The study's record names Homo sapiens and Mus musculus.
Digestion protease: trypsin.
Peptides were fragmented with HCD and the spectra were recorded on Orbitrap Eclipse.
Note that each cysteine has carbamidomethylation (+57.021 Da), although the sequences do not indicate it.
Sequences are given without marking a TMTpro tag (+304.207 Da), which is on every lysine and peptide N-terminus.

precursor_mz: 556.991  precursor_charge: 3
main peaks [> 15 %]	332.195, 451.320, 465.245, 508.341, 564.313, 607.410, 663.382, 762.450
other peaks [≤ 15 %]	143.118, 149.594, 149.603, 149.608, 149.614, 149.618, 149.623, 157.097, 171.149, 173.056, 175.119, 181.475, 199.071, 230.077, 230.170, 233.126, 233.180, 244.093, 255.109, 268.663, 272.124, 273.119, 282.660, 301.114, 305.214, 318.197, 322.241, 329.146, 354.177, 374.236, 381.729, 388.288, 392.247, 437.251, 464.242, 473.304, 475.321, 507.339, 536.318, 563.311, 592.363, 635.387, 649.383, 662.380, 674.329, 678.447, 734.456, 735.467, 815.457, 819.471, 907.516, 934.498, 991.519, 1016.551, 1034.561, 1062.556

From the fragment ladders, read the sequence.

The precursor, m/z 556.991 with charge state 3+, has neutral mass 1667.951 Da.

The y series goes from the C-terminus, and its starting value is water plus a proton (19.018):
y1 451.320: +432.302 = K(+304.21)
y2 508.341: +57.021 = G
y3 607.410: +99.069 = V
y4 678.447: +71.037 = A
y5 735.467: +57.020 = G
y7 907.516: +172.049 = a gap that may be D + G (this step gives no order)
From the last y ion to the intact peptide (MH+): 761.44 = an unread stretch

The b-ion series, read from the N-terminus, with a start of 1.007 (one proton):
b1 465.245: +464.238 = C(+57.02) with the terminal +304.21
b2 564.313: +99.068 = V
b3 663.382: +99.069 = V
b4 762.450: +99.068 = V
b5 819.471: +57.021 = G
b6 934.498: +115.027 = D
b7 991.519: +57.021 = G
b8 1062.556: +71.037 = A
(MH+ - H2O) less the final b ion: 588.39 = a gap that may be K(+304.21) + R (this step gives no order)

Matched to CVVVGDGAVGK, 1667.953 Da calc.

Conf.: confident, 99%
Annotated peaks: 451.320: y1+, 508.341: y2+, 607.410: y3+, 678.447: y4+, 735.467: y5+, 907.516: y7+, 465.245: b1+, 564.313: b2+, 663.382: b3+, 762.450: b4+, 819.471: b5+, 934.498: b6+, 991.519: b7+, 1062.556: b8+, 437.251: a1+, 536.318: a2+, 635.387: a3+, 734.456: a4+, 1034.561: a8+, 157.097: int. VG, 173.056: int. GD, 230.077: int. GDG, 244.093: int. DGA, 272.124: int. VGD, 301.114: int. GDGA, 329.146: int. VGDG, 305.214: tag ion